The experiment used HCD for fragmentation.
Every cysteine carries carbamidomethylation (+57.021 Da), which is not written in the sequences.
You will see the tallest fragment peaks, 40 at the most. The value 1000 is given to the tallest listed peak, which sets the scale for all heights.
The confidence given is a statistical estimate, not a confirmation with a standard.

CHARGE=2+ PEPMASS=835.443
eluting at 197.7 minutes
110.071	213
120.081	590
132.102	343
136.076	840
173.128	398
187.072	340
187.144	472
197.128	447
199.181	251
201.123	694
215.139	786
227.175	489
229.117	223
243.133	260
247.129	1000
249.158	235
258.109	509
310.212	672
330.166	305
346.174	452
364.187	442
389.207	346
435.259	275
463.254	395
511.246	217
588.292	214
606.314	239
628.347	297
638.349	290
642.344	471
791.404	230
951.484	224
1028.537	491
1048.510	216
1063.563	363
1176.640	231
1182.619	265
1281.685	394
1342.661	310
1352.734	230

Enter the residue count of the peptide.
Number of residues: 16.

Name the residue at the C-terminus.
Leucine or isoleucine, i.e. L/I.

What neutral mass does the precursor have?
The m/z less the proton mass (1.00728), all multiplied by 2, is 1668.871 Da.

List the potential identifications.
LTLYDIAHTPGVAADL
Confidence: very strong, 99%

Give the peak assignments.
110.071 Imm-H, 132.102 y(1), 136.076 Imm-Y, 187.072 int(AD), 187.144 a(2), 197.128 b(2)-H2O, 215.139 b(2), 229.117 y(2)-H2O, 247.129 y(2), 258.109 int(AAD), 310.212 b(3)-H2O, 389.207 y(4), 606.314 b(5), 642.344 y(7), 951.484 y(10), 1028.537 b(9), 1182.619 b(11), 1281.685 b(12), 1342.661 y(13), 1352.734 b(13)

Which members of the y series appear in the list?
y1, y2, y4, y7, y10 and y13.

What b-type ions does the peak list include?
b2, b5, b9, b11, b12 and b13.